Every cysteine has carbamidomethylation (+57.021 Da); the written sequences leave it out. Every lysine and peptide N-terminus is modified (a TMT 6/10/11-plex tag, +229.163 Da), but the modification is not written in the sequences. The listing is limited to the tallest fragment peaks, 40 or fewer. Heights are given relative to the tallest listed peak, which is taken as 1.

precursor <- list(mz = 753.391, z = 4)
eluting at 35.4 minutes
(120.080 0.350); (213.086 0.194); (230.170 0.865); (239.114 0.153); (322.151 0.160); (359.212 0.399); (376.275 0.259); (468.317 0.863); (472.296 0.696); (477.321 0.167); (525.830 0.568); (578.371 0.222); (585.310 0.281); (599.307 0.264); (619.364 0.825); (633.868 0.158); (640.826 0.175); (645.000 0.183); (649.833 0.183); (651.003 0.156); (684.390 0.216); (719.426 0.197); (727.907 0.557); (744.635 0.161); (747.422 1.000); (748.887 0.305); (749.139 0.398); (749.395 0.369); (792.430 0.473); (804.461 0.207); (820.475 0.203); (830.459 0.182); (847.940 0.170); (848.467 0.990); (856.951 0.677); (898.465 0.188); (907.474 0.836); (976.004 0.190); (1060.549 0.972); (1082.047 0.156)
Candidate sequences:
1) ELFQTPDHTEESTTDDKTTK - 0.99
Mods: only the fixed ones
Elemental formula: C121[13C]12H211N28[15N]3O47
Calculated mass: 3009.5387 Da
Matched intensity: 94%
Bonds covered: 17 of 19
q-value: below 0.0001
Protein: Proliferation marker protein Ki-67 (MKI67, P46013)
Neutral mass: 3009.535 Da
Order not shown by the fragments: P6-D7, T14-D15
Peak assignments: y1 (376.275); y2 (477.321); y3 (578.371); y4^2 (468.317); y5^2 (525.830); y7^2 (633.868); y8^2 (684.390); y9^2 (727.907); y10^2 (792.430); y11^2 (856.951); y12^2 (907.474); y13^2 (976.004); y13^3 (651.003); y15^2 (1082.047); b1 (359.212); b2 (472.296); b3 (619.364); b4 (747.422); b5 (848.467); b7 (1060.549); b8^2 (599.307); b9^2 (649.833); y11-H2O^2 (847.940); y12-H2O^2 (898.465); b5-H2O (830.459); b9-H2O^2 (640.826); a4 (719.426); a5 (820.475); p-H2O^4 (748.887); p-NH3^4 (749.139); PD internal (213.086); HT internal (239.114); imm F (120.080); whole tag (230.170); p-NH3^4+i (749.395)

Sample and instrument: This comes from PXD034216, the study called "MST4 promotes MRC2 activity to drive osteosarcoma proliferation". Sample organism: Homo sapiens. Experimental condition: strain: SaOS-2; material: osteosarcoma cells; tmt mix: MST4 overexpression and empty vector control, three replicates each. Protease: trypsin. Acquired on Orbitrap Fusion with HCD.